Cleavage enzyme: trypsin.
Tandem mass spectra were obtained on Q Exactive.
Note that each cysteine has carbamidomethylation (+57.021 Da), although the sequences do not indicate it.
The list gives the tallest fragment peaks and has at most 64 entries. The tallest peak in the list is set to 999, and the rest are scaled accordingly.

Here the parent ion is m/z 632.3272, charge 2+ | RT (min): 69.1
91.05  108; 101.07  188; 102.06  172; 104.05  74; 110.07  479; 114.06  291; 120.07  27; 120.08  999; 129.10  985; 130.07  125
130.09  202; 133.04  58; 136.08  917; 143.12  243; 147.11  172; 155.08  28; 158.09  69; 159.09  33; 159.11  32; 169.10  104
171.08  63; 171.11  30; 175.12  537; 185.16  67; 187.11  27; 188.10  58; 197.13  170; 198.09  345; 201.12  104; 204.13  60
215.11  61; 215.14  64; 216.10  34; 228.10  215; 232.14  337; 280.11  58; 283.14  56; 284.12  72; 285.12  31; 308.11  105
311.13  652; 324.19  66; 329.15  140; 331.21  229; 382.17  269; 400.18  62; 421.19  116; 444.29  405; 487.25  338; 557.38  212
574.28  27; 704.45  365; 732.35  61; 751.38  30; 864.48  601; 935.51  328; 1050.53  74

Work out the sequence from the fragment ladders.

The precursor, m/z 632.3272 with charge state 2+, has neutral mass 1262.640 Da.

y-ion ladder, read starting at the C-terminus, from H2O plus a proton (19.018):
y1 175.12: +156.10 = R
y2 232.14: +57.02 = G
y3 331.21: +99.07 = V
y4 444.29: +113.08 = L/I
y5 557.38: +113.09 = L/I
y6 704.45: +147.07 = F
y7 864.48: +160.03 = C(+57.02)
y8 935.51: +71.03 = A
Last y ion to MH+: 328.14 = a gap, left open

b series, N-terminal end first, starting from the mass of a proton (1.007):
b1 114.06: +113.05 = A with the terminal +42.01
b2 228.10: +114.04 = N
b3 329.15: +101.05 = T
b4 400.18: +71.03 = A

The matched peptide reads (+42.01)-ANTACFIIVGR and has a calculated mass of 1262.644 Da. The steps do not tell L from I, so the letters chosen there are not shown by the ladders.

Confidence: 99%
Peak assignments:
- 175.12: y1
- 232.14: y2
- 331.21: y3
- 444.29: y4
- 557.38: y5
- 704.45: y6
- 864.48: y7
- 935.51: y8
- 114.06: b1
- 228.10: b2
- 329.15: b3
- 400.18: b4
- 158.09: y1-17
- 215.11: y2-17
- 311.13: b3-18
- 382.17: b4-18
- 188.10: int. NT-28
- 198.09: int. NT-18
- 216.10: int. NT
- 280.11: int. CF-28
- 308.11: int. CF
- 421.19: int. CFI
- 120.08: imm(F)
- 133.04: imm(C(cam))